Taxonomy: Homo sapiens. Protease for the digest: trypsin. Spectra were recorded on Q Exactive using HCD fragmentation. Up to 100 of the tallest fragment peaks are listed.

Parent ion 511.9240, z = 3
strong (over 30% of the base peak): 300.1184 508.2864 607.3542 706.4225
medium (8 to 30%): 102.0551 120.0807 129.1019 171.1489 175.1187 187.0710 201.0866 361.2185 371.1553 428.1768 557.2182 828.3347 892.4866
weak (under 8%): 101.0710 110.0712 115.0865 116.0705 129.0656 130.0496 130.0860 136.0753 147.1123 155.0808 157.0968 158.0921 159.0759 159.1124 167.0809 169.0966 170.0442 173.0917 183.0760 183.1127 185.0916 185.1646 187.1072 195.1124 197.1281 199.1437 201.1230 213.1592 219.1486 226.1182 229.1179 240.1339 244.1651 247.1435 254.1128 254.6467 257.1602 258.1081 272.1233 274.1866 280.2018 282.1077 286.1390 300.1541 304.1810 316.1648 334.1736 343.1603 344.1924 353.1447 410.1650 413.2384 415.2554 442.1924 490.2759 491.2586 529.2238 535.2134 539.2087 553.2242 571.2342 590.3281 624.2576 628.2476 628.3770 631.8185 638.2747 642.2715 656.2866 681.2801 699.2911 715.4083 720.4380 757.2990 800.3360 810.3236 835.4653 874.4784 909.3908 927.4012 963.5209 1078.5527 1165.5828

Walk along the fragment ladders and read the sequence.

Precursor: m/z 511.9240; charge: 3+; neutral mass: 1532.750 Da.

y ladder, read from the C-terminal end, beginning with water plus a proton (19.018):
y1 175.1187: +156.1009 = R
y2 274.1866: +99.0679 = V
y3 361.2185: +87.0319 = S
y4 508.2864: +147.0679 = F
y5 607.3542: +99.0678 = V
y6 706.4225: +99.0683 = V
y7 835.4653: +129.0428 = E
y8 892.4866: +57.0213 = G
y9 963.5209: +71.0343 = A
y10 1078.5527: +115.0318 = D
y11 1165.5828: +87.0301 = S
What remains between the final y ion and the whole peptide (MH+)? 368.17 = a gap (residues unknown)

Series: b; read from: N-terminus; start: a proton (1.007):
b2 201.0866: +200.0793 = possibly A + E
b3 272.1233: +71.0367 = A
b? 571.2342: +299.1109 = a gap (residues unknown)
b? 642.2715: +71.0373 = A
b? 699.2911: +57.0196 = G
b? 828.3347: +129.0436 = E
b? 927.4012: +99.0665 = V

From b 272.1233, y 1165.5828 and the neutral mass: 97.06 = P

Reading, N- to C-terminus: [gap 200.0793]APSDAGEVVFSVR (unresolved stretches are given as masses).

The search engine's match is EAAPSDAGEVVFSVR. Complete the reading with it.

Gap 200.0793 -> EA (200.080)
Its calculated mass is 1532.747 Da, and the precursor gives 1532.750.

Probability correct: 99%
Annotated peaks: 101.0710 [internal-AG-CO]; 102.0551 [a1]; 120.0807 [immonium F]; 129.0656 [internal-AG]; 157.0968 [internal-PS-CO]; 158.0921 [y1-NH3]; 159.0759 [internal-DA-CO]; 159.1124 [internal-SV-CO]; 167.0809 [internal-PS-H2O]; 169.0966 [internal-AP]; 171.1489 [internal-VV-CO]; 173.0917 [a2]; 175.1187 [y1]; 183.0760 [b2-H2O]; 185.0916 [internal-PS]; 187.0710 [internal-DA]; 187.1072 [internal-SV]; 199.1437 [internal-VV]; 201.0866 [b2]; 201.1230 [internal-EV-CO]; 219.1486 [internal-VF-CO]; 229.1179 [internal-EV]; 240.1339 [internal-AAP]; 247.1435 [internal-VF]; 254.1128 [b3-H2O]; 254.6467 [y4²⁺]; 257.1602 [y2-NH3]; 258.1081 [internal-AGE]; 272.1233 [b3]; 274.1866 [y2]; 282.1077 [internal-PSD-H2O]; 286.1390 [internal-GEV]; 300.1184 [internal-PSD]; 304.1810 [y5²⁺]; 316.1648 [internal-VFS-H2O]; 334.1736 [internal-VFS]; 344.1924 [y3-NH3]; 361.2185 [y3]; 371.1553 [internal-APSD]; 428.1768 [internal-PSDAG]; 490.2759 [y4-H2O]; 491.2586 [y4-NH3]; 508.2864 [y4]; 553.2242 [b6-H2O]; 557.2182 [internal-PSDAGE]; 571.2342 [b6]; 590.3281 [y5-NH3]; 607.3542 [y5]; 624.2576 [b7-H2O]; 631.8185 [y12²⁺]; 642.2715 [b7]; 681.2801 [b8-H2O]; 699.2911 [b8]; 706.4225 [y6]; 800.3360 [a9]; 810.3236 [b9-H2O]; 828.3347 [b9]; 835.4653 [y7]; 874.4784 [y8-H2O]; 892.4866 [y8]; 909.3908 [b10-H2O]; 927.4012 [b10]; 963.5209 [y9]; 1078.5527 [y10]; 1165.5828 [y11]